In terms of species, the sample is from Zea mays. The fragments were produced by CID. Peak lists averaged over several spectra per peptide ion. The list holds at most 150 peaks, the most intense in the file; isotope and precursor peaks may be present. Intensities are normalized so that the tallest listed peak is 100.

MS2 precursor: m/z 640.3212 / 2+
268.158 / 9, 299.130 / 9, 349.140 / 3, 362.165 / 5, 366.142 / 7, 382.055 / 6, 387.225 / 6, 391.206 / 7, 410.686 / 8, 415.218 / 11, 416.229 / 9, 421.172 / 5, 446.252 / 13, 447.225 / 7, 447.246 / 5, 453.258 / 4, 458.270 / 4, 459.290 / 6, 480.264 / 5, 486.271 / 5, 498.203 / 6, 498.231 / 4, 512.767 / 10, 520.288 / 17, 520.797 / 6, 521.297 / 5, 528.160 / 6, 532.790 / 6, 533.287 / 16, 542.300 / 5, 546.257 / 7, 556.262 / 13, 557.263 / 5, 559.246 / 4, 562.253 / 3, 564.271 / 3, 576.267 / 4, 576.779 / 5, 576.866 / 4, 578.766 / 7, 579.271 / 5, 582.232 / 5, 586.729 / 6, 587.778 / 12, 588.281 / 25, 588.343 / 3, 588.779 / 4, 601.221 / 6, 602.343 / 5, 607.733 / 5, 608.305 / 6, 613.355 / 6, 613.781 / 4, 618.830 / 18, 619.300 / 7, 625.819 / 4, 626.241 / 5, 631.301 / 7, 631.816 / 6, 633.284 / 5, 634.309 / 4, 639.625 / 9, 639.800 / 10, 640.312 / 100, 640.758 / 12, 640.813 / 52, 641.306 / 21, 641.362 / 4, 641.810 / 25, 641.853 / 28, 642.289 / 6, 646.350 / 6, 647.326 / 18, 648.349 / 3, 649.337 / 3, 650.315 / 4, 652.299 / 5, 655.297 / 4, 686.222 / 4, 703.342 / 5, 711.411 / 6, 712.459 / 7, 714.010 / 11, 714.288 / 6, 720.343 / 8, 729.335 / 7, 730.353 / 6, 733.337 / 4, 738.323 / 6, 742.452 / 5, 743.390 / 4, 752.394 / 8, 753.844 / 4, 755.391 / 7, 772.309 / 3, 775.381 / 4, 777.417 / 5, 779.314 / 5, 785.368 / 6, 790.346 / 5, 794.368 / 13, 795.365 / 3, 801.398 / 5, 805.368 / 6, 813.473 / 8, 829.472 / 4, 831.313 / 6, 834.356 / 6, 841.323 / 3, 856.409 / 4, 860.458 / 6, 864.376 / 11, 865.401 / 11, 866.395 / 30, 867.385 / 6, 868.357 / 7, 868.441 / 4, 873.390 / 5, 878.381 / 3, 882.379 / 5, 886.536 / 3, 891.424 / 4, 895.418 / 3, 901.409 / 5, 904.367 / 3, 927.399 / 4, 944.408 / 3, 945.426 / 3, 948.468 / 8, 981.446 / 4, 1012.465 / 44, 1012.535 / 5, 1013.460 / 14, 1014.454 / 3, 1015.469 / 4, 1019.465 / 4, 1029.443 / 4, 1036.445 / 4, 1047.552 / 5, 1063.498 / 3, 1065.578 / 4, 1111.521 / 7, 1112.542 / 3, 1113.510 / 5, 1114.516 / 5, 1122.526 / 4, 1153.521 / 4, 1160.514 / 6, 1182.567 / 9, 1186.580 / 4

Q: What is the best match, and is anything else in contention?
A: PAVFAM(+15.99)SNPTTK - 99%

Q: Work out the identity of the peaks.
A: {"640.312": "parent²⁺", "640.813": "parent²⁺ iso1", "1012.465": "y9", "641.810": "parent²⁺ iso3", "641.306": "parent²⁺ iso2", "647.326": "y6", "1013.460": "y9 iso1", "794.368": "y7", "446.252": "y4", "556.262": "y10²⁺", "865.401": "y8", "415.218": "b4", "268.158": "b3", "299.130": "int. SNP", "1182.567": "y11", "720.343": "b7", "948.468": "y9-CH4SO", "631.301": "parent-H2O²⁺", "366.142": "int. FAM(+15.99)", "1111.521": "y10", "834.356": "b8", "730.353": "y7-CH4SO", "608.305": "parent-CH4SO²⁺", "631.816": "parent-NH3²⁺", "542.300": "y5-H2O", "486.271": "b5", "633.284": "b6", "801.398": "y8-CH4SO", "498.231": "y9-NH3²⁺", "458.270": "a5", "1015.469": "b10-NH3", "1014.454": "y9 iso2", "795.365": "y7 iso1", "1112.542": "y10 iso1"}

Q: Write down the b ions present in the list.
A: b3, b4, b5, b6, b7 and b8.

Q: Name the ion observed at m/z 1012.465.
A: The signal at m/z 1012.465 corresponds to y9, namely the last 9 residues (FAMSNPTTK), charge 1+.

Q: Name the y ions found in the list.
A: y4, y6, y7, y8, y9, y10 and y11.